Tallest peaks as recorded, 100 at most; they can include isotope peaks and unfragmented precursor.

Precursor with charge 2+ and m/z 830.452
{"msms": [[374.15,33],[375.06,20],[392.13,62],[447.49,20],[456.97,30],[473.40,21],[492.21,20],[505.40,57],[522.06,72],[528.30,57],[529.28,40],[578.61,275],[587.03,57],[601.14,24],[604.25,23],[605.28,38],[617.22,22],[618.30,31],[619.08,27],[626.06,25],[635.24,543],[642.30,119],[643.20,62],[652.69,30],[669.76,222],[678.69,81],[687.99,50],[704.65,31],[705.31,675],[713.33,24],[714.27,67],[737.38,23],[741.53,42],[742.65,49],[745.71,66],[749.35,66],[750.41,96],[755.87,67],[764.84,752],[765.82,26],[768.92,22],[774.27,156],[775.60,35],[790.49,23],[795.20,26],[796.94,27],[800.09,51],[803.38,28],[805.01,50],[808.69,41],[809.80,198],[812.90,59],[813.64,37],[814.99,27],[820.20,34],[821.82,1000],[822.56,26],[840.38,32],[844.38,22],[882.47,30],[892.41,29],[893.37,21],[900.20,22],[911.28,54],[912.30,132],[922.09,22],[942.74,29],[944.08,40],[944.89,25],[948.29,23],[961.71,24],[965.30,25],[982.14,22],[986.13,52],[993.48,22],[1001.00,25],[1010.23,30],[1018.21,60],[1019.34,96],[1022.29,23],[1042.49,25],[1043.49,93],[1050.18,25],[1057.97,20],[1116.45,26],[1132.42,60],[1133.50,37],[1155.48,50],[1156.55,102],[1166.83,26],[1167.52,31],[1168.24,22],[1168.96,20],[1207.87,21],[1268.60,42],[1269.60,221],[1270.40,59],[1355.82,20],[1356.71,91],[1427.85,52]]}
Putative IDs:
* [TMT6plex]-NIANPTAMLLSATN (0.99)
Mods: a TMT 6/10/11-plex tag on the N-terminus; Formula: C68[13C]4H123N18[15N]O23S; Cleavages seen: 8 of 13; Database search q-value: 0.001; Protein: Isocitrate dehydrogenase [NAD] subunit, mitochondrial (Idh3b, Q91VA7); Organism: Mus musculus; Termini: one end was not made by the enzyme; Residues the ladder does not order: N1-A3, P5-T6, A12-N14
Peak identities: y4-H2O 374.15, y4 392.13, b3 528.30, y6 618.30, b4 642.30, b4 M+1 643.20, y7 749.35, y8-NH3 803.38, parent-H2O^2 821.82, b6 840.38, b8 1042.49, y11 1132.42, y11 M+1 1133.50, b9 1155.48, b10 1268.60, b11 1355.82

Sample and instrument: The sample material stems from Mus musculus. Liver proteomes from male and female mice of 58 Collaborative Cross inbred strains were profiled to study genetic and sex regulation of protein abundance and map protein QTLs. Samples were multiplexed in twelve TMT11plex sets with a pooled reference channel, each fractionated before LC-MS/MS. Recorded for this sample: material: liver; strain: Collaborative Cross inbred strains (mixed); mixed: 10 Collaborative Cross mice of both sexes plus pooled reference channel. The enzyme used for digestion was trypsin. The spectra come from Orbitrap Fusion Lumos, and fragmentation was by CID. Low-resolution MS/MS; allow 0.5 m/z on fragment masses.